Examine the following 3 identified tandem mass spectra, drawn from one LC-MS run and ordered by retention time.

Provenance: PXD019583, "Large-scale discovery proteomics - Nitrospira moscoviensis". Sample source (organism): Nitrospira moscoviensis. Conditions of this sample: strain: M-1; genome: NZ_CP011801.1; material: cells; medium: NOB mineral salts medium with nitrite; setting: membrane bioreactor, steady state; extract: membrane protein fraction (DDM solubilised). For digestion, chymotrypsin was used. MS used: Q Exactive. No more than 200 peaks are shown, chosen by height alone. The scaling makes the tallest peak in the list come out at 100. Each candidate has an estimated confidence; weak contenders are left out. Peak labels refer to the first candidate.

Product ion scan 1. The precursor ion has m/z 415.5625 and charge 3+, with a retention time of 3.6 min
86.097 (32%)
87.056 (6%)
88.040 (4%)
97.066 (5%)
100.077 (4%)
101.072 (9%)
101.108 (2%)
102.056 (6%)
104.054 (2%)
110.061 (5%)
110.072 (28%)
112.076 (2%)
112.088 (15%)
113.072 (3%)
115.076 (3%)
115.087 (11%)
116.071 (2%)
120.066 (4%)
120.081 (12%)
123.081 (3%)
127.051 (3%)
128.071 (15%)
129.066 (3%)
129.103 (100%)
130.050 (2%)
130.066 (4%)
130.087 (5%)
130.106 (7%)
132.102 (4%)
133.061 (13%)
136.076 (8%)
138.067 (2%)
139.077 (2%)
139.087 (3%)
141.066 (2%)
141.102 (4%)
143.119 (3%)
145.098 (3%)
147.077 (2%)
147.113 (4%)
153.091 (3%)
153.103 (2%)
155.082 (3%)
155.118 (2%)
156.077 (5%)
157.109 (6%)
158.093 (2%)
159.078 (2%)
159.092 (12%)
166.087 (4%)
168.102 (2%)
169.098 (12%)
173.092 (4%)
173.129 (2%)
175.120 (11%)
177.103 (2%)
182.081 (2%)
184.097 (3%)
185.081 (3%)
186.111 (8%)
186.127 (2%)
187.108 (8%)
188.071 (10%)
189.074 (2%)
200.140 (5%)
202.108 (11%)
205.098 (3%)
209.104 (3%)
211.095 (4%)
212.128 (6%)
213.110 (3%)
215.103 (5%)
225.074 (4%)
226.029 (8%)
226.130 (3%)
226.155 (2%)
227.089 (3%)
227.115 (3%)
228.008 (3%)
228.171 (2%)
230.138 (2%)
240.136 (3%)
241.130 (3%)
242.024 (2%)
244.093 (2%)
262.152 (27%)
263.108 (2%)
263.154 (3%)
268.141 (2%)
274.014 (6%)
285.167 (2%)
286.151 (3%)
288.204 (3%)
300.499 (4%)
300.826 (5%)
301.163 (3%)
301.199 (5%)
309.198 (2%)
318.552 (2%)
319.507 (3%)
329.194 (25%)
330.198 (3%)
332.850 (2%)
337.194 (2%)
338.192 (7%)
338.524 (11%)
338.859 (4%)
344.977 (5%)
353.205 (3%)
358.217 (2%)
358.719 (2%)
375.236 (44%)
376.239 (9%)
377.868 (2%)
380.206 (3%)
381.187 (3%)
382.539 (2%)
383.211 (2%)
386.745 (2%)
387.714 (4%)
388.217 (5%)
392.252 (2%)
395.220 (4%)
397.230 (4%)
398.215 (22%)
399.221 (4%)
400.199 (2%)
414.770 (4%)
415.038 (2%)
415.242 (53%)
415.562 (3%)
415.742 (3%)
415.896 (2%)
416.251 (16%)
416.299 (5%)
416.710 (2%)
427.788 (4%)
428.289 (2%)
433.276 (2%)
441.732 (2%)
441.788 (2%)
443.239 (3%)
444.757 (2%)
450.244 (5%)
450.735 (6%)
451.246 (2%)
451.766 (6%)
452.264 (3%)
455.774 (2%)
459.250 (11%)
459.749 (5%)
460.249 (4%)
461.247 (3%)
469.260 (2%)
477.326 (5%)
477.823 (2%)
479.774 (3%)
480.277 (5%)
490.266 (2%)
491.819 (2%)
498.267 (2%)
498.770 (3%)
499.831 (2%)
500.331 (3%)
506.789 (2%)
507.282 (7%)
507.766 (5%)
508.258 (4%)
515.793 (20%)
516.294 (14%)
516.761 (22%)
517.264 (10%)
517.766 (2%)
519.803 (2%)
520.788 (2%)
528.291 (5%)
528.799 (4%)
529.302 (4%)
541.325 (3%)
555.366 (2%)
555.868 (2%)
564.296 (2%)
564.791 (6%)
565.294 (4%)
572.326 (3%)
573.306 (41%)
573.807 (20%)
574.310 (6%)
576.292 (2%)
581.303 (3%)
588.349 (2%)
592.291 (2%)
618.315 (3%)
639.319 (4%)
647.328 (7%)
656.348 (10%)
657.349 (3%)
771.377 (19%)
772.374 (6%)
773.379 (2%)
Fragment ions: 132.102 is y1 +L; 288.204 is y2 +R; 375.236 is y3 +S; 490.266 is y4 +D; 387.714 is y6++ +RQ; 451.766 is y7++ +K; 515.793 is y8++ +Q; 573.306 is y9++ +D; 382.539 is y9+++; 215.103 is b2 +VD; 506.789 is y8-H2O++; 507.282 is y8-NH3++; 564.296 is y9-H2O++; 564.791 is y9-NH3++; 187.108 is a2; 415.562 is parent+++; 528.291 is int(DQKR); 541.325 is int(QKRQ); 86.097 is imm L/I; 88.040 is imm D; 101.072 is imm Q; 101.108 is imm K; 112.088 is imm R-NH3; 376.239 is y3 isotope; 415.896 is parent+++ isotope; 452.264 is y7++ isotope; 516.294 is y8++ isotope; 565.294 is y9-NH3++ isotope; 573.807 is y9++ isotope; 574.310 is y9++ 2nd isotope
Putative IDs:
1. VDQKRQDSRL | almost certain, 99%
PTMs: none; Molecular formula: C50H89N19O18; Bonds covered: 8 of 9; Measured neutral mass: 1243.666 Da

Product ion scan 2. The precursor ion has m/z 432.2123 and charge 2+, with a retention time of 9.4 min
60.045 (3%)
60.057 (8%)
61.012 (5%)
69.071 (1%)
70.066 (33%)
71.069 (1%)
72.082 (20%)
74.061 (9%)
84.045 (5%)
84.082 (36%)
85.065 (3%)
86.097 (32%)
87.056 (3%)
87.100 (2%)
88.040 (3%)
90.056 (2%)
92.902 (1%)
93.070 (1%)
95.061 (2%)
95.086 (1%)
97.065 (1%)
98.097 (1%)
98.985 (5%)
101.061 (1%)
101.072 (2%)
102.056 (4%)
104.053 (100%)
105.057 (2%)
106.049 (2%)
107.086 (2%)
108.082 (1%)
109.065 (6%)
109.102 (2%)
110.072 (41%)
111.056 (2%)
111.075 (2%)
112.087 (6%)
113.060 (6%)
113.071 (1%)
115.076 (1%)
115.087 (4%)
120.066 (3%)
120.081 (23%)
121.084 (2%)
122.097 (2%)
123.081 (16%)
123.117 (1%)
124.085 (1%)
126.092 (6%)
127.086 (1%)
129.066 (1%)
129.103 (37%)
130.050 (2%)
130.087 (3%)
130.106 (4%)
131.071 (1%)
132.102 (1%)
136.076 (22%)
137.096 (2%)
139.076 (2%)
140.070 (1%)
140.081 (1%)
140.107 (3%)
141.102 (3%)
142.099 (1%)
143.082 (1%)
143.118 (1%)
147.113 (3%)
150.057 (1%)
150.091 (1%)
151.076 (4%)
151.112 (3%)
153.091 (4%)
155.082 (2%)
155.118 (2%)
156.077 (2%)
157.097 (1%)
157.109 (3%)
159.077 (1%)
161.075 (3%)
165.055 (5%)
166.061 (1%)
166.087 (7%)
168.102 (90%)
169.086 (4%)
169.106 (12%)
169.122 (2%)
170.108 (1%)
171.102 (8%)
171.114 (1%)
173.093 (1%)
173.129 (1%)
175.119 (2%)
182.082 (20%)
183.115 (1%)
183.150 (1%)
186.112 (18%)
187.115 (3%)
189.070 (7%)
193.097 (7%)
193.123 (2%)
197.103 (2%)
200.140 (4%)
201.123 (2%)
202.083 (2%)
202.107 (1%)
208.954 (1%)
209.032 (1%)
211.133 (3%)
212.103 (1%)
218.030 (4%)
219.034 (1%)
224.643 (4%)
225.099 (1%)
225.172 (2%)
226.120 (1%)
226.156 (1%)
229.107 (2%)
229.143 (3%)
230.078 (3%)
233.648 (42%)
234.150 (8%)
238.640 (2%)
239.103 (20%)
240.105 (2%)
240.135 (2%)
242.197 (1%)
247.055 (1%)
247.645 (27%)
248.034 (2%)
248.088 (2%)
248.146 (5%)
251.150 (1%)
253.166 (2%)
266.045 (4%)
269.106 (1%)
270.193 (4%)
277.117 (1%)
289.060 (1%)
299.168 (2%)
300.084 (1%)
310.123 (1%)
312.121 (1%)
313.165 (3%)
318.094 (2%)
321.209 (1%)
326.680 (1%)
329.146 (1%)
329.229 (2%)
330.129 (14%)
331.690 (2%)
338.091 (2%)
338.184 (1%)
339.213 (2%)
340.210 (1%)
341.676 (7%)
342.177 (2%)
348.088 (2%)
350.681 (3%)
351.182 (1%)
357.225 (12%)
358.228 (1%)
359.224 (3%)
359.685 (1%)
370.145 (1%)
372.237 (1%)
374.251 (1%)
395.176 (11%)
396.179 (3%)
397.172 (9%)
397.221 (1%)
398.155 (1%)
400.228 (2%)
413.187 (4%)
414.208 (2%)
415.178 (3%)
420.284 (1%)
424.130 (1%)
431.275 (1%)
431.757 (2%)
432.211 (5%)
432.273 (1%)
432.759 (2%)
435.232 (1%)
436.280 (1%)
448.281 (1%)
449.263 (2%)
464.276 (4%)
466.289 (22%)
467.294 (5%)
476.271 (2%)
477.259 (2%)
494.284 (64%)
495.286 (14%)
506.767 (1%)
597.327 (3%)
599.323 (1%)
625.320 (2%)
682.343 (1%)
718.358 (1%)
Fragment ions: 182.082 is y1 +Y; 239.103 is y2 +G; 370.145 is y3 +M; 270.193 is b2 +RL; 357.225 is b3 +S; 494.284 is b4 +H; 247.645 is b4++; 625.320 is b5 +M; 313.165 is b5++; 682.343 is b6 +G; 341.676 is b6++; 253.166 is b2-NH3; 339.213 is b3-H2O; 476.271 is b4-H2O; 477.259 is b4-NH3; 238.640 is b4-H2O++; 242.197 is a2; 329.229 is a3; 466.289 is a4; 597.327 is a5; 432.211 is parent++; 338.184 is int(LSH); 60.045 is imm S; 86.097 is imm L/I; 104.053 is imm M; 110.072 is imm H; 112.087 is imm R-NH3; 136.076 is imm Y; 87.100 is imm L/I isotope; 105.057 is imm M isotope; 111.075 is imm H isotope; 240.105 is y2 isotope; 248.146 is b4++ isotope; 342.177 is b6++ isotope; 358.228 is b3 isotope; 467.294 is a4 isotope; 495.286 is b4 isotope
Putative IDs:
1. RLSHMGY | highly likely, 90%
PTMs: none; Molecular formula: C37H58N12O10S; Bonds covered: 5 of 6; Measured neutral mass: 862.410 Da

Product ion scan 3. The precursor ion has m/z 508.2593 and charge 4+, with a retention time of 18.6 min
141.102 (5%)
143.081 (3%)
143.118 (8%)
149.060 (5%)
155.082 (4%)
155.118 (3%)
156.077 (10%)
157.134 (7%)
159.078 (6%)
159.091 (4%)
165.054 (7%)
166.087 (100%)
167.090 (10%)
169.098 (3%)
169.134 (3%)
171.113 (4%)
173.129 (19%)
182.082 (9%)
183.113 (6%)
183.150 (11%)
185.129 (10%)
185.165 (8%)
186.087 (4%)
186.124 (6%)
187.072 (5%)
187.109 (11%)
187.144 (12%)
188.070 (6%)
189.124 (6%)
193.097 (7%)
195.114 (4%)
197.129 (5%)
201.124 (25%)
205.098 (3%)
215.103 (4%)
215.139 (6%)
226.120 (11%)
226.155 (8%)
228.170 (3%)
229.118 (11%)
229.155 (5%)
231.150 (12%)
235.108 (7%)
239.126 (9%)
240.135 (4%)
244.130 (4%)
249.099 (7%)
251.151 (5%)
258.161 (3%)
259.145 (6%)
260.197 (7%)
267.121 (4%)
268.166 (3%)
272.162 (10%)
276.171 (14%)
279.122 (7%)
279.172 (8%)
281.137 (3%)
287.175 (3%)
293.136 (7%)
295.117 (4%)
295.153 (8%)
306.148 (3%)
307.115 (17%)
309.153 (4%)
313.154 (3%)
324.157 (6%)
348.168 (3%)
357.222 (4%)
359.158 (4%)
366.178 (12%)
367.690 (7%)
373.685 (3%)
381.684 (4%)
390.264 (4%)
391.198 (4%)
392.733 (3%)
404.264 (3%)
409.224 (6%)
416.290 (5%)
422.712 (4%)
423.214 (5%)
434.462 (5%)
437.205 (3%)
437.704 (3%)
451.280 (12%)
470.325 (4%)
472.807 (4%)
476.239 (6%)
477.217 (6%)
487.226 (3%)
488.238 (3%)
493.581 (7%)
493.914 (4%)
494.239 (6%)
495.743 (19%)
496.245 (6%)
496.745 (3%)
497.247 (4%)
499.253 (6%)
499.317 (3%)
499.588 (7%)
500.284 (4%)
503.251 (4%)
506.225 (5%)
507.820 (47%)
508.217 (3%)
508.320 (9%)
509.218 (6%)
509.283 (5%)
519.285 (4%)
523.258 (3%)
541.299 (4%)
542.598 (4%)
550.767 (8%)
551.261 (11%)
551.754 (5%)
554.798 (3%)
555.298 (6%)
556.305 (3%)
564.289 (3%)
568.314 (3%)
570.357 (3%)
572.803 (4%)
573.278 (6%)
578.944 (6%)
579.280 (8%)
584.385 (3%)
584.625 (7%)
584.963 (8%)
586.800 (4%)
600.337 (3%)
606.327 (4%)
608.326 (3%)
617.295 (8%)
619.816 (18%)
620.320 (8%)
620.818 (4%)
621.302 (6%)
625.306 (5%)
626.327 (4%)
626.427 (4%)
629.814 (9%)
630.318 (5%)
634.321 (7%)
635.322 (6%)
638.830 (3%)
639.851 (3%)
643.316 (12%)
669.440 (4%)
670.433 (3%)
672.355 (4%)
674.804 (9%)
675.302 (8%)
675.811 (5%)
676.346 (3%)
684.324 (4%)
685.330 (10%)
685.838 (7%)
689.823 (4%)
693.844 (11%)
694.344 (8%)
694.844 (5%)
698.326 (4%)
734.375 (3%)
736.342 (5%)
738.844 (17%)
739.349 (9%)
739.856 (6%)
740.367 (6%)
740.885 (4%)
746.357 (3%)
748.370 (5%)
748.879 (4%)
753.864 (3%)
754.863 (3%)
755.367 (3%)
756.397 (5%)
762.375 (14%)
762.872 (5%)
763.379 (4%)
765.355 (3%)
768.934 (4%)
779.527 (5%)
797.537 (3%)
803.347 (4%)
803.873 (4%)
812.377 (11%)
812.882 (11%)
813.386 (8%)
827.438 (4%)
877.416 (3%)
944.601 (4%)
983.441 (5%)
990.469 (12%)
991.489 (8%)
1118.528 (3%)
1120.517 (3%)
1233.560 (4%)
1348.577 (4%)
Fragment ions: 166.087 is y1 +F; 279.172 is y2 +L; 391.198 is y9+++; 476.239 is y15++++; 276.171 is b2 +KF; 404.264 is b3 +K; 634.321 is b5 +DD; 762.375 is b6 +Q; 629.814 is b10++; 693.844 is b11++ +Q; 584.625 is b14+++ +HLD; 626.327 is y5-H2O; 258.161 is b2-H2O; 259.145 is b2-NH3; 617.295 is b5-NH3; 309.153 is b5-NH3++; 621.302 is b10-NH3++; 685.330 is b11-NH3++; 753.864 is b12-NH3++; 606.327 is a5; 359.158 is int(KDD); 366.178 is int(HLD); 494.239 is int(DQHL); 497.247 is int(PQRD); 506.225 is int(FKDD); 625.306 is int(PQRDQ); 167.090 is y1 isotope; 584.963 is b14+++ isotope; 630.318 is b10++ isotope; 635.322 is b5 isotope; 685.838 is b11-NH3++ isotope; 694.344 is b11++ isotope; 694.844 is b11++ 2nd isotope; 763.379 is b6 isotope
Putative IDs:
1. KFKDDQPQRDQHLDLF | almost certain, 99%
PTMs: none; Molecular formula: C90H136N26O28; Bonds covered: 10 of 15; Measured neutral mass: 2029.008 Da